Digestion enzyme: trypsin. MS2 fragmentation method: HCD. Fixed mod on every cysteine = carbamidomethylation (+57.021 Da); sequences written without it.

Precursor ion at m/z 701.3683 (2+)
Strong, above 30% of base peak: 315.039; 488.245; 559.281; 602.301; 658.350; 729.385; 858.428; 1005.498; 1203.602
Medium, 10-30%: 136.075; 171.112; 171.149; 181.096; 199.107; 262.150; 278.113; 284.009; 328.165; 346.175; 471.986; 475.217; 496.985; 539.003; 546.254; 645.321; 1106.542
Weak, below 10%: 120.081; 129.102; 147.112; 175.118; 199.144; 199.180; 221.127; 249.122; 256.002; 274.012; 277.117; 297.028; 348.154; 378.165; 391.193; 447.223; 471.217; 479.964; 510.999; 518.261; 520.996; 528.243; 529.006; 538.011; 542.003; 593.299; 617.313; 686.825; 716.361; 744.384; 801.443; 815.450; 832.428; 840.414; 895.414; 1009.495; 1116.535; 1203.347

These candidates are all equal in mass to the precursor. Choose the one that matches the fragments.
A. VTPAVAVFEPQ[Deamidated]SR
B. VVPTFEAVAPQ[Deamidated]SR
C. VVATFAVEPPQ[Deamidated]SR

The peptide is VVPTFEAVAPQ[Deamidated]SR (B). b and y ions matched to peaks: 4 for A, 14 for B and 7 for C.

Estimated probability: 99%
What each peak is: 120.081 immonium F; 171.112 int(AV); 171.149 a2+; 175.118 y1+; 181.096 int(PT-H2O); 199.107 int(PT); 199.144 b2+; 221.127 int(TF-CO); 249.122 int(TF); 262.150 y2+; 277.117 int(FE); 328.165 int(PTF-H2O); 346.175 int(PTF); 348.154 int(FEA); 378.165 int(TFE); 391.193 y3+; 447.223 int(FEAV); 471.217 y4-NH3+; 475.217 int(PTFE); 488.245 y4+; 546.254 int(PTFEA); 559.281 y5+; 593.299 y11-H2O++; 602.301 y11++; 645.321 int(PTFEAV); 658.350 y6+; 729.385 y7+; 744.384 b7+; 840.414 y8-H2O+; 858.428 y8+; 1005.498 y9+; 1106.542 y10+; 1203.602 y11+